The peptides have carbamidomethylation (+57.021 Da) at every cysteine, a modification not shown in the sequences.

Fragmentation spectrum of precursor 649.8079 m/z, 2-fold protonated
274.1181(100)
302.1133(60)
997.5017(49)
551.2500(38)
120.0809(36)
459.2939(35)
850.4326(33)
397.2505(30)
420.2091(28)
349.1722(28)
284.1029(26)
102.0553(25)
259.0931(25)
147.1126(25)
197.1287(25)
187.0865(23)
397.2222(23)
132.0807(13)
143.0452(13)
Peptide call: DWFSIVMASDK
Confidence in the match: 0.99
Modified residues: none; Chemical formula: C59H87N13O18S; Theoretical neutral mass: 1297.6013 Da; Mass error: -0.0 ppm; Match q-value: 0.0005; Cleavage: one end was not made by the enzyme
Peak labels:
imm(F): 120.0809
y1: 147.1126
a2: 274.1181
b2-H2O: 284.1029
b2: 302.1133
y3: 349.1722
y4: 420.2091
y5: 551.2500
y8: 850.4326
y9: 997.5017

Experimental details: Sample: Rattus norvegicus. Recorded for this sample: method: nanoLC-MS/MS, data-dependent acquisition, label-free. The sample was digested using trypsin.